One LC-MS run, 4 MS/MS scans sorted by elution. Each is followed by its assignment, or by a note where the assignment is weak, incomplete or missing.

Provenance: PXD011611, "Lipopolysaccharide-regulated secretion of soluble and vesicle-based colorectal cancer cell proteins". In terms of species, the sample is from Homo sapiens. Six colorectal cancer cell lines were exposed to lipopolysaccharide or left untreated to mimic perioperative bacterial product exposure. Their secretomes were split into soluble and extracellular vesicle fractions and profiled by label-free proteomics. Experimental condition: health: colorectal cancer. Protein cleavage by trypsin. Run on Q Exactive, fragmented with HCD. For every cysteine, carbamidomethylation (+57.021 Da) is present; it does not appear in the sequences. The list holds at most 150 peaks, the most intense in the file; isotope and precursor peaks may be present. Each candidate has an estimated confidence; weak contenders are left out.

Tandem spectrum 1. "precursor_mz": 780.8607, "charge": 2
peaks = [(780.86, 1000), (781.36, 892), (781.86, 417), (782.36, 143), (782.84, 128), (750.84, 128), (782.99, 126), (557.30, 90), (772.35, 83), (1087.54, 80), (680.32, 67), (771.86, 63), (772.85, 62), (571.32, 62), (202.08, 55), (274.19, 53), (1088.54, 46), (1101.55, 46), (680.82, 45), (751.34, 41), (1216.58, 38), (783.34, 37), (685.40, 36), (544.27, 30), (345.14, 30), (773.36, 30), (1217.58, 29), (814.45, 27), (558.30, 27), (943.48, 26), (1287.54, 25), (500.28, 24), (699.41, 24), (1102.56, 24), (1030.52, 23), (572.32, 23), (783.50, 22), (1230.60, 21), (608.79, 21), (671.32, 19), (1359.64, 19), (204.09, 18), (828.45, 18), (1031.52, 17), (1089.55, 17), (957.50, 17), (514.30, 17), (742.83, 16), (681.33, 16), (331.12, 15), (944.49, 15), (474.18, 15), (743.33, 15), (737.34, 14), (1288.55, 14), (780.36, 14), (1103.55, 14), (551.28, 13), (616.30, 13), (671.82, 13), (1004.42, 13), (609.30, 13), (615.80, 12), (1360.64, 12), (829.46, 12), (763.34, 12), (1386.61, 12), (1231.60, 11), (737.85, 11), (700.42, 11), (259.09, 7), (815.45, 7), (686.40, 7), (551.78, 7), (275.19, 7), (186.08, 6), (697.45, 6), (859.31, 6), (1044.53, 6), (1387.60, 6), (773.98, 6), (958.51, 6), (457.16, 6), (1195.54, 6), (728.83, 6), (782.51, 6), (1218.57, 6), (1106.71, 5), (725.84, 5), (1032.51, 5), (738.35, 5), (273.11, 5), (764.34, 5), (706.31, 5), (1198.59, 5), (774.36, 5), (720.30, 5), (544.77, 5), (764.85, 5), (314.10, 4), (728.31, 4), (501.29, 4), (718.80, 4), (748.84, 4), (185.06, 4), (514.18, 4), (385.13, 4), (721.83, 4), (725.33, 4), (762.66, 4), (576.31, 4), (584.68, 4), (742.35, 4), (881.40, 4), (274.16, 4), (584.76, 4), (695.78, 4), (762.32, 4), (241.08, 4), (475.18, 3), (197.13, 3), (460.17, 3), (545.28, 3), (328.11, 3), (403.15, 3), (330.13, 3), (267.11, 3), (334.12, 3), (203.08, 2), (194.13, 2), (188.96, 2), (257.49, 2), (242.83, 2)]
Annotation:
* 780.86 = p++
* 781.36 = p++ iso1
* 781.86 = p++ iso2
* 782.36 = p++ iso3
* 557.30 = y5
* 772.35 = p-NH3++
* 1087.54 = y10
* 680.32 = y12++
* 771.86 = p-H2O++
* 772.85 = p-NH3++ iso1
* 202.08 = b2
* 274.19 = y2
* 1088.54 = y10 iso1
* 680.82 = y12++ iso1
* 1216.58 = y11
* 685.40 = y6
* 544.27 = y10++
* 345.14 = b3
* 773.36 = p-NH3++ iso2
* 1217.58 = y11 iso1
* 814.45 = y7
* 558.30 = y5 iso1
* 943.48 = y8
* 1287.54 = b12
* 500.28 = y4
* 1030.52 = y9
* 608.79 = y11++
* 671.32 = y12-H2O++
* 1359.64 = y12
* 1031.52 = y9 iso1
* 1089.55 = y10 iso2
* 681.33 = y12++ iso2
* 944.49 = y8 iso1
* 474.18 = b4
* 737.34 = y13++
* 1288.55 = b12 iso1
* 671.82 = y12-H2O++ iso1
* 1004.42 = b9
* 609.30 = y11++ iso1
* 1360.64 = y12 iso1
* 1386.61 = b13
* 737.85 = y13++ iso1
* 259.09 = EE internal
* 815.45 = y7 iso1
* 686.40 = y6 iso1
* 275.19 = y2 iso1
* 1387.60 = b13 iso1
* 457.16 = b4-NH3
* 728.83 = y13-NH3++
* 738.35 = y13++ iso2
* 273.11 = E(me)E internal
* 544.77 = y10++ iso1
* 185.06 = b2-NH3
* 514.18 = b5-NH3
* 241.08 = EE-H2O internal
* 545.28 = y10++ iso2
* 328.11 = b3-NH3
* 403.15 = EGSE internal
* 330.13 = E(me)EG internal
* 203.08 = b2 iso1
Best match: SNE(me)EGSEEKGPEVR
Probability correct: 75%
Next best: SNEE(me)GSEEKGPEVR, probability 10%
Taxon: Homo sapiens
Measured neutral mass: 1559.707 Da

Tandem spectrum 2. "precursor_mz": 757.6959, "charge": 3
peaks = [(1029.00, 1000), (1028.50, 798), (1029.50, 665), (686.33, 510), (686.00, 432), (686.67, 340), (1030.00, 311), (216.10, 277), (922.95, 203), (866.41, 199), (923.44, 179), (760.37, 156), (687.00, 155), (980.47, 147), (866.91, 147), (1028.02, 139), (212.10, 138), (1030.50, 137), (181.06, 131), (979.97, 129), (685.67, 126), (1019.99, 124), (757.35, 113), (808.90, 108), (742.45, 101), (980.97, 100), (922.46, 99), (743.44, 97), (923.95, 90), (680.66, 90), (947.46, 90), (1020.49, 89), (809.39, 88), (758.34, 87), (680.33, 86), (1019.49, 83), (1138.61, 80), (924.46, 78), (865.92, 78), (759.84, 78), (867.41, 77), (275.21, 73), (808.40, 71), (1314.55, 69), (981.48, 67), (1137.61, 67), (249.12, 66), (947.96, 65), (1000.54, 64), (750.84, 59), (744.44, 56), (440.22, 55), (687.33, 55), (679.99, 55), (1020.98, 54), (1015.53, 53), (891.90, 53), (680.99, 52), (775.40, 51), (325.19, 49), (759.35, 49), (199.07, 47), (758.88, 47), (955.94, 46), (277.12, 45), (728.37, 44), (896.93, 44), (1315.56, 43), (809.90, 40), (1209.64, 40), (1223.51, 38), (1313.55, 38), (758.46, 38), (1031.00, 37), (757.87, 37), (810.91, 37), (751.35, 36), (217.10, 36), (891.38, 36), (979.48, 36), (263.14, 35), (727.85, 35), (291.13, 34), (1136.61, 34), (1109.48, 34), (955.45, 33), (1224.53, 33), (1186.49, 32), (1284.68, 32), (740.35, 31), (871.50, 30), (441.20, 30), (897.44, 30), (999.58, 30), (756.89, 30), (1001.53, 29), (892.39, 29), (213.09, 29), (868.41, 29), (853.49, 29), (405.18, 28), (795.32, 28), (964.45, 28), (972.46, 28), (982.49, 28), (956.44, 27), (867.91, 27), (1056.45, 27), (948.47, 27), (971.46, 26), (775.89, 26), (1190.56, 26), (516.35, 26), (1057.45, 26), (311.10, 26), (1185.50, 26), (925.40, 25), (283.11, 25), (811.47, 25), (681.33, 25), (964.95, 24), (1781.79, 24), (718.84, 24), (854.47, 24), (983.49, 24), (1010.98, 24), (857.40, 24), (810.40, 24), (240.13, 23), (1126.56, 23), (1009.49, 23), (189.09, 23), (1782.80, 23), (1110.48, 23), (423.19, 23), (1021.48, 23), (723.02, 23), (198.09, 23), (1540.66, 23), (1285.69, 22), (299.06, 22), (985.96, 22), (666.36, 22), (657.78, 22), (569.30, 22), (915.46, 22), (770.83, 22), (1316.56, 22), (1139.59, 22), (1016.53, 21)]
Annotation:
* 1029.00 = y17++ iso1
* 1028.50 = y17++
* 1029.50 = y17++ iso2
* 686.33 = y17+++ iso1
* 686.00 = y17+++
* 686.67 = y17+++ iso2
* 1030.00 = y17++ iso3
* 216.10 = b2
* 922.95 = y15++
* 866.41 = y14++
* 687.00 = y17+++ iso3
* 980.47 = y16++ iso1
* 866.91 = y14++ iso1
* 979.97 = y16++
* 1019.99 = y17-NH3++
* 808.90 = y13++
* 742.45 = y6
* 980.97 = y16++ iso2
* 1020.49 = y17-NH3++ iso1
* 809.39 = y13++ iso1
* 1019.49 = y17-H2O++
* 1138.61 = y9 iso1
* 867.41 = y14++ iso2
* 275.21 = y2
* 981.48 = y16++ iso3
* 1137.61 = y9
* 1000.54 = y8
* 440.22 = PNLD internal
* 325.19 = PNL internal
* 199.07 = b2-NH3
* 809.90 = y13++ iso2
* 217.10 = b2 iso1
* 871.50 = y7
* 1001.53 = y8 iso1
* 853.49 = y7-H2O
* 867.91 = y14++ iso3
* 516.35 = y4
* 854.47 = y7-NH3
* 857.40 = y14-H2O++
* 810.40 = y13++ iso3
* 198.09 = b2-H2O
* 569.30 = y9++
Best match: SQPNLDTCAFHEQ(deam)PELQKK
Probability correct: 85%
Next best: SQPNLDTCAFHEQPELQ(deam)KK, probability 5%
Share of listed intensity explained: 58%
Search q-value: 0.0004
Measured neutral mass: 2270.066 Da

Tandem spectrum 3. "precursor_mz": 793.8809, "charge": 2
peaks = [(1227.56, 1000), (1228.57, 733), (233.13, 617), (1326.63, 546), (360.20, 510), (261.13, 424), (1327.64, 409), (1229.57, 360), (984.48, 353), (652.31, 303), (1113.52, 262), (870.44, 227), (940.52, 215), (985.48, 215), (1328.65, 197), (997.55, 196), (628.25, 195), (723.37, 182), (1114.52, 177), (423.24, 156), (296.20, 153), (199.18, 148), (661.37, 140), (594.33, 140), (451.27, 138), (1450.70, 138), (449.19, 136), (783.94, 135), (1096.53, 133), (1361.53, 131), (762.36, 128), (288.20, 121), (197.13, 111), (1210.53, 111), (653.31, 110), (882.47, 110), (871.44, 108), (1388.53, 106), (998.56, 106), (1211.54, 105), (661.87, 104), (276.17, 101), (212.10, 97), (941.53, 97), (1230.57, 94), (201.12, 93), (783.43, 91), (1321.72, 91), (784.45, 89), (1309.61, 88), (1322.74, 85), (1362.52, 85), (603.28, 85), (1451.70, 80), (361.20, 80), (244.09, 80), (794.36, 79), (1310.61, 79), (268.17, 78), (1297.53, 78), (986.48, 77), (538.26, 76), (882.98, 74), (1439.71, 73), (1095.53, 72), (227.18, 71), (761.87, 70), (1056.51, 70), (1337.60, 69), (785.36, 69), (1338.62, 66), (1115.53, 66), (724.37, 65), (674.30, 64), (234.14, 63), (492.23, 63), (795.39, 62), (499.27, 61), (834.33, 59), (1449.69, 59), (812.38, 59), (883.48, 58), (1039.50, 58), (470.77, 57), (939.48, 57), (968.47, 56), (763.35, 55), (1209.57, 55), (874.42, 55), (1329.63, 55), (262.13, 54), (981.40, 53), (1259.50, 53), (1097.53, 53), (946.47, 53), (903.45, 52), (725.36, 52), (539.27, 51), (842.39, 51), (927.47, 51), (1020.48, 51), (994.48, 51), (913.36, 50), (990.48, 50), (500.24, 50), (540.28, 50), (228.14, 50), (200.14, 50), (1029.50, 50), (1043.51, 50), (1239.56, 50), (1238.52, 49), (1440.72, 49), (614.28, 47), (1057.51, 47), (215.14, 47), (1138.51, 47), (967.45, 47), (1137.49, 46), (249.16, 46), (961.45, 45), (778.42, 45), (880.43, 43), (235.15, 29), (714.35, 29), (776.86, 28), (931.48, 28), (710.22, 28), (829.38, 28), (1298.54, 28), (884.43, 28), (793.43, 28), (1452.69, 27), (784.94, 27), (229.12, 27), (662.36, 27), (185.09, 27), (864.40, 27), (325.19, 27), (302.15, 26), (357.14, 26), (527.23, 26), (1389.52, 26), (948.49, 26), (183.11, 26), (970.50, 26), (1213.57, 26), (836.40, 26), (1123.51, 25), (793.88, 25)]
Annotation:
* 1227.56 = y9
* 1228.57 = y9 iso1
* 233.13 = a2
* 1326.63 = y10
* 360.20 = b3
* 261.13 = b2
* 1327.64 = y10 iso1
* 1229.57 = y9 iso2
* 984.48 = y7
* 1113.52 = y8
* 870.44 = y6
* 985.48 = y7 iso1
* 1328.65 = y10 iso2
* 723.37 = y5
* 1114.52 = y8 iso1
* 296.20 = b3-CH4SO
* 594.33 = y4
* 451.27 = y3
* 288.20 = y2
* 197.13 = b2-CH4SO
* 1210.53 = y9-NH3
* 871.44 = y6 iso1
* 1211.54 = y9-NH3 iso1
* 1230.57 = y9 iso3
* 1309.61 = y10-NH3
* 603.28 = b5
* 361.20 = b3 iso1
* 244.09 = NE internal
* 1310.61 = y10-NH3 iso1
* 1439.71 = y11
* 785.36 = p-NH3++
* 1115.53 = y8 iso2
* 724.37 = y5 iso1
* 234.14 = a2 iso1
* 262.13 = b2 iso1
* 614.28 = y9++
* 967.45 = y7-NH3
* 864.40 = b7
* 836.40 = a7
* 793.88 = p++
Best match: M(ox)LVNENFEE(me)YLR
Probability correct: 90%
Share of listed intensity explained: 52%
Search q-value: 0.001
Taxon: Homo sapiens
Measured neutral mass: 1585.747 Da

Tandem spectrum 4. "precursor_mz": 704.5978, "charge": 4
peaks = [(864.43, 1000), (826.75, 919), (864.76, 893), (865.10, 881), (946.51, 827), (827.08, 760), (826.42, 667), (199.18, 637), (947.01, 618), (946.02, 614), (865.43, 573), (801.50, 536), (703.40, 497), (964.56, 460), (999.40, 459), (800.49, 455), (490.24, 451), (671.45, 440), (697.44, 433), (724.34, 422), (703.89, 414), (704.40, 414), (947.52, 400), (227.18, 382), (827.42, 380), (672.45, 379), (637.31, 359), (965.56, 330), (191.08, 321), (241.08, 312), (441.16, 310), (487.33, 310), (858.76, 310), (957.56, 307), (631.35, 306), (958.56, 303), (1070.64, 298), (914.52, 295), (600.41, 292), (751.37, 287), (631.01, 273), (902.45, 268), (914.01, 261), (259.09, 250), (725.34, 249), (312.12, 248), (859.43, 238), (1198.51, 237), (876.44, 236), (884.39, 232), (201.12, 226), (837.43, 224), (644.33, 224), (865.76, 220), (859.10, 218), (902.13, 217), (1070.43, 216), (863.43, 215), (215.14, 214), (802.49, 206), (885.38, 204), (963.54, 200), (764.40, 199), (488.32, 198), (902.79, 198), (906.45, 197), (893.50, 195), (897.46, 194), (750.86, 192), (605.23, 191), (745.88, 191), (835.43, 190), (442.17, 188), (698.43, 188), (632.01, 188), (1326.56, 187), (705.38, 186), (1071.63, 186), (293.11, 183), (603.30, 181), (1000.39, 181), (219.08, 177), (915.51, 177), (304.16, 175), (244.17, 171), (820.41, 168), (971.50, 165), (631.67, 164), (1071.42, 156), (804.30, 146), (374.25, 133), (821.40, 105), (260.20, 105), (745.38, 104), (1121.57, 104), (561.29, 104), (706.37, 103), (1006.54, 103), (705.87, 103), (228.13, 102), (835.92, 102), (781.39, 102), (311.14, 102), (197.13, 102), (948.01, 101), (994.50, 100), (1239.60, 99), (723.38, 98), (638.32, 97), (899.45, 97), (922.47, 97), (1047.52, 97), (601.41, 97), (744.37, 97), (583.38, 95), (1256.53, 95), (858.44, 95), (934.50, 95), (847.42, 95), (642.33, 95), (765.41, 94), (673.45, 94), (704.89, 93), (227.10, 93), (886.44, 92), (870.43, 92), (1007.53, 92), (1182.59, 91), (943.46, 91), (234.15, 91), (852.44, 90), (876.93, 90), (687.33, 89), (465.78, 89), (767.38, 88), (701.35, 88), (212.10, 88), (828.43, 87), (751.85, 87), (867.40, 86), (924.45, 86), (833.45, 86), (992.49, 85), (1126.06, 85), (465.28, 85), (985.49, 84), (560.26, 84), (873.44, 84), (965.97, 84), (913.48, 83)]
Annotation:
* 999.40 = y7
* 490.24 = y3
* 697.44 = b6
* 724.34 = y5
* 637.31 = y4
* 957.56 = b8
* 958.56 = b8 iso1
* 1070.64 = b9
* 725.34 = y5 iso1
* 1198.51 = y10
* 884.39 = y6
* 1070.43 = y8
* 1326.56 = y12
* 1000.39 = y7 iso1
* 304.16 = y2
* 638.32 = y4 iso1
* 583.38 = b5
Best match: KVIEINPYLLGTM(ox)AGGAADCSFWER selected as M+1
Probability correct: 98%
Share of listed intensity explained: 13%
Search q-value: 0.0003
Taxon: Homo sapiens
Measured neutral mass: 2814.362 Da (M+1 peak)